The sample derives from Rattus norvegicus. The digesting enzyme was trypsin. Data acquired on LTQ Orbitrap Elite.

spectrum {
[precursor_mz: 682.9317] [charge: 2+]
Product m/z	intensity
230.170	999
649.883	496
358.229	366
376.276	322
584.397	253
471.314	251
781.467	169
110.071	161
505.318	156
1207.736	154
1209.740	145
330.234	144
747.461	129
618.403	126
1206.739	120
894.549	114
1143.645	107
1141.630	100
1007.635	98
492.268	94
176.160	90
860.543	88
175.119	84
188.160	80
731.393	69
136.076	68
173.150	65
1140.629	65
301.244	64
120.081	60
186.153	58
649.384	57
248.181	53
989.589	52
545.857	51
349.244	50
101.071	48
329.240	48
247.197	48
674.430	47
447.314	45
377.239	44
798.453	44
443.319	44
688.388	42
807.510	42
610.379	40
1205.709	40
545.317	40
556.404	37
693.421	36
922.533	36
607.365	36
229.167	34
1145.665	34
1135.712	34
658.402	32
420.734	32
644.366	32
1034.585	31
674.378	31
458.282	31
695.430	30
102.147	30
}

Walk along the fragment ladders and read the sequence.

In neutral form, the 2+ precursor at m/z 682.9317 has a mass of 1363.849 Da.

In the y series, reading runs from the C-terminus and begins at water plus a proton (19.018):
y1 376.276: +357.258 = K(+229.16)
y2 505.318: +129.042 = E
y3 618.403: +113.085 = L/I
y4 781.467: +163.064 = Y
y5 894.549: +113.082 = L/I
y6 1007.635: +113.086 = L/I
From the last y ion to the whole peptide (MH+): 357.22 = Q with the terminal +229.16

b series, read from the N-terminus, beginning at a proton (1.007):
b1 358.229: +357.222 = Q with the terminal +229.16
b2 471.314: +113.085 = L/I
b3 584.397: +113.083 = L/I
b4 747.461: +163.064 = Y
b5 860.543: +113.082 = L/I
b6 989.589: +129.046 = E
From the final b ion to the whole peptide (MH+ minus water): 357.26 = K(+229.16)

(+229.16)-QLLYLEK(+229.16) is the matched peptide, and its calculated mass is 1363.848 Da. Note that the steps do not separate L from I.

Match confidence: confident
Peaks accounted for:
* 101.071 = imm Q
* 136.076 = imm Y
* 230.170 = tag ion
* 330.234 = a1
* 358.229 = b1
* 376.276 = y1
* 443.319 = a2
* 471.314 = b2
* 505.318 = y2
* 556.404 = a3
* 584.397 = b3
* 618.403 = y3
* 747.461 = b4
* 781.467 = y4
* 860.543 = b5
* 894.549 = y5
* 989.589 = b6
* 1007.635 = y6